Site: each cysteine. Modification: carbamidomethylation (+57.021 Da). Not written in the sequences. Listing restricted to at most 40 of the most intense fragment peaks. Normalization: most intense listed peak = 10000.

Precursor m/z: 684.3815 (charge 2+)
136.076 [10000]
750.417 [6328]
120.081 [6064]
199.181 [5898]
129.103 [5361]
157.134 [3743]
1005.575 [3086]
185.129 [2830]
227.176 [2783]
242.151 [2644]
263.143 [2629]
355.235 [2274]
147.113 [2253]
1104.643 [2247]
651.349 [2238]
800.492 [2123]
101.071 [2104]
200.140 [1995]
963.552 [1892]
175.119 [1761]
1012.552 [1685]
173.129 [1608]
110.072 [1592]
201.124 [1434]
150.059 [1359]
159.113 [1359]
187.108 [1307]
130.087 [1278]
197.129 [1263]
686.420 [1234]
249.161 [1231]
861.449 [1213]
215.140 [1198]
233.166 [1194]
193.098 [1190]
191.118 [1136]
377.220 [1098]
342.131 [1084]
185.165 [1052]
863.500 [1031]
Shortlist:
* IAGYYGEAGLIIK - 85%
Formula: C65H102N14O18; Calculated monoisotopic mass: 1366.7497 Da; Bonds covered: 5 of 12; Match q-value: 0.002; Observed mass: 1366.748 Da
Fragment ions: imm. Y (136.08), y1-H2O (129.10), a2 (157.13), b2 (185.13), b3 (242.15), int AGLI (355.24), y1 (147.11), y8 (800.49), y9 (963.55), y1-NH3 (130.09)

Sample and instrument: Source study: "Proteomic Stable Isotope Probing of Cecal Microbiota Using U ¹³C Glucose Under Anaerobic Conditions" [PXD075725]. Protease: trypsin. Instrument = Orbitrap Fusion Lumos; fragmentation = HCD.